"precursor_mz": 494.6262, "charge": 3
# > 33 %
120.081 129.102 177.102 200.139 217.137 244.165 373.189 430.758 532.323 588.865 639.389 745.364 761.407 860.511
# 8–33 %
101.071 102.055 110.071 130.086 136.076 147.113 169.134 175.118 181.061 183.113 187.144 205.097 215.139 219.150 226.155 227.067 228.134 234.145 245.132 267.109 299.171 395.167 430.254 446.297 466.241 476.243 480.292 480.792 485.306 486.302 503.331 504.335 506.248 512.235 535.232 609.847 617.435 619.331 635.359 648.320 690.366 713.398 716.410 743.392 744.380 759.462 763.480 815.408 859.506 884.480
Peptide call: GFTLGDKIIRHPK (almost certain, 99%)
PTMs: none
Formula: C68H112N20O17
Theoretical neutral mass: 1480.8514 Da
Mass error: +3.6 ppm
Source protein: Protein GrpE (grpE, F0RHR0)
Residues: 169-181
Organism: Cellulophaga lytica
Precursor neutral mass: 1480.857 Da
Stretches of unproven order: G1-F2, K7-H11
Ion assignments: 639.39 (y(11)^2); 129.10 (y(1)-18); 120.08 (imm. F); 244.17 (y(2)); 177.10 (a(2)); 532.32 (y(9)^2); 588.87 (y(10)^2); 147.11 (y(1)); 110.07 (imm. H); 226.16 (y(2)-18); 130.09 (y(1)-17); 205.10 (b(2)); 446.30 (y(7)^2); 476.24 (b(5))

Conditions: Species listed for the study: Cellulophaga lytica and Pseudosulfitobacter pseudonitzschiae. Sample conditions: material: cells from agar colonies; medium: RMAR agar (1.2% agar). Enzymatic digestion was performed using trypsin. Instrument: Orbitrap Exploris 480; fragmentation: HCD.